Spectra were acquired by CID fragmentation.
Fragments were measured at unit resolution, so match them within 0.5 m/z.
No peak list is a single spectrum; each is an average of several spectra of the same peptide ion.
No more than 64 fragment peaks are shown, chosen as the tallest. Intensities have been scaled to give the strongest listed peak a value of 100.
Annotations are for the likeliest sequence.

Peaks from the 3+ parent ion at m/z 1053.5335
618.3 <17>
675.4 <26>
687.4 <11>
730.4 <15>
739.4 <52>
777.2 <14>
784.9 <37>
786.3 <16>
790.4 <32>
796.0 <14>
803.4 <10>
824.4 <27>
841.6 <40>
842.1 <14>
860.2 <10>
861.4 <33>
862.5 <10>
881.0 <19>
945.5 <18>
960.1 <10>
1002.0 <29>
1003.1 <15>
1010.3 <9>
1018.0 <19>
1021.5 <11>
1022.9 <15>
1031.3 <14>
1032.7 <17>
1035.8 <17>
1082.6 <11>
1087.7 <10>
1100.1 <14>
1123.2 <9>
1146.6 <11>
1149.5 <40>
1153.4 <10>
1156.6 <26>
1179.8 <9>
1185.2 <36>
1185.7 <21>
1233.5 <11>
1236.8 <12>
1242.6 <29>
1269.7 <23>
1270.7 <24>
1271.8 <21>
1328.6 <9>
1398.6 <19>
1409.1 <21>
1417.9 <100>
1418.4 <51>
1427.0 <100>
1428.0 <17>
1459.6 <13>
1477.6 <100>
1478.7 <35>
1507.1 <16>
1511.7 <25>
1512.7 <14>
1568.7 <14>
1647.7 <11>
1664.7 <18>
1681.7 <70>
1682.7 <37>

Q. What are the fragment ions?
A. [(618.3, "y5"), (675.4, "y6"), (790.4, "y7"), (861.4, "y8"), (1146.6, "y11"), (1233.5, "y12"), (1477.6, "y14"), (739.4, "y14 2+"), (796.0, "y15 2+"), (1647.7, "y16"), (824.4, "y16 2+"), (945.5, "y18 2+"), (1002.0, "y19 2+"), (1179.8, "y24 2+"), (1236.8, "y25 2+"), (687.4, "b6"), (1156.6, "b12"), (1269.7, "b13"), (1398.6, "b14"), (1511.7, "b15"), (1568.7, "b16"), (784.9, "b16 2+"), (841.6, "b17 2+"), (1100.1, "b22 2+"), (1149.5, "b23 2+"), (1185.2, "b24 2+"), (1242.6, "b25 2+"), (1427.0, "b29 2+"), (1417.9, "b29-H2O 2+"), (881.0, "y17 2+ or b18-H2O 2+"), (862.5, "y8 M+1"), (1478.7, "y14 M+1"), (1512.7, "b15 M+1")]

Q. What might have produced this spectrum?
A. IM[Oxidation]QGLQNGGAGIIELGIPFSDAVADGPTIC[Carbamidomethyl]K - very strong, 99%

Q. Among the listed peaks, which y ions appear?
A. y5, y6, y7, y8, y11, y12, y14, y15, y16, y18, y19, y24 and y25.

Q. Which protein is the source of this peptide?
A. Tryptophan synthase (trp2, O13831), residues 37 to 67.

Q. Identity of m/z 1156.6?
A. The peak at m/z 1156.6 comes from b12, that is, the first 12 residues (IMQGLQNGGAGI), charge 1+.

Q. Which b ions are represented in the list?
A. b6, b12, b13, b14, b15, b16, b17, b22, b23, b24, b25 and b29.